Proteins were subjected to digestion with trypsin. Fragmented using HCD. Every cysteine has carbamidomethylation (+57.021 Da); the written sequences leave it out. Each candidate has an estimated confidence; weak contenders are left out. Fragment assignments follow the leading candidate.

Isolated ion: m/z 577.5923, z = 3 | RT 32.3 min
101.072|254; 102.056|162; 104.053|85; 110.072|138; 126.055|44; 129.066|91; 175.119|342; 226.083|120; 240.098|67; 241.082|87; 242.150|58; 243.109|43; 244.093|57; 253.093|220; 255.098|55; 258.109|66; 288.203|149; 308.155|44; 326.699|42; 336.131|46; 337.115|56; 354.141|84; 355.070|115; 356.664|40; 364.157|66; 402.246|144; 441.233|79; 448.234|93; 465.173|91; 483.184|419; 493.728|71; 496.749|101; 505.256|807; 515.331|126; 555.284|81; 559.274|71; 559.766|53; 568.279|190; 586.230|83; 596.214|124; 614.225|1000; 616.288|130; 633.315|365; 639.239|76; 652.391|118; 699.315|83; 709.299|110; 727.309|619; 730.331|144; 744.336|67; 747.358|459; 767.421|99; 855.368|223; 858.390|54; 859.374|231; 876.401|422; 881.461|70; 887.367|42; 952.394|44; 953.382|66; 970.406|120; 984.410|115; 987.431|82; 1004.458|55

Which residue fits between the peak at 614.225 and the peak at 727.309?
The spacing comes out at 113.084. That corresponds to leucine or isoleucine (L/I), residue mass 113.084.

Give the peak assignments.
y1+ +R: 175.119
y2+ +I: 288.203
y3+ +C: 448.234
y4+ +G: 505.256
y5+ +Q: 633.315
y6+ +N: 747.358
y7+ +E: 876.401
y8+ +Q: 1004.458
y9++ +L: 559.274
b2+ +DH: 253.093
b3+ +T: 354.141
b4+ +E: 483.184
b5+ +M: 614.225
b6+ +L: 727.309
b6++: 364.157
b7+ +Q: 855.368
b8+ +E: 984.410
y5-NH3+: 616.288
y6-NH3+: 730.331
y7-H2O+: 858.390
y7-NH3+: 859.374
y8-NH3+: 987.431
y8-H2O++: 493.728
b3-H2O+: 336.131
b4-H2O+: 465.173
b5-H2O+: 596.214
b6-H2O+: 709.299
a5+: 586.230
a6+: 699.315
internal EN-H2O: 226.083
internal QE-H2O: 240.098
internal LQ: 242.150
internal NQ: 243.109
internal EN: 244.093
internal QE: 258.109
immonium Q: 101.072
immonium E: 102.056
immonium M: 104.053
immonium H: 110.072

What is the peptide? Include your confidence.
DHTEMLQENQGCIR
Estimated confidence: 99%

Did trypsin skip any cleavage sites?
Missed sites: 0.

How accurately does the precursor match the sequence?
The calculated m/z comes out at 577.5910, for an error of +2.2 ppm.

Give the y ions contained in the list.
y1, y2, y3, y4, y5, y6, y7, y8 and y9.

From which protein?
Zinc finger protein 140 (ZNF140, P52738), residues 125 to 138.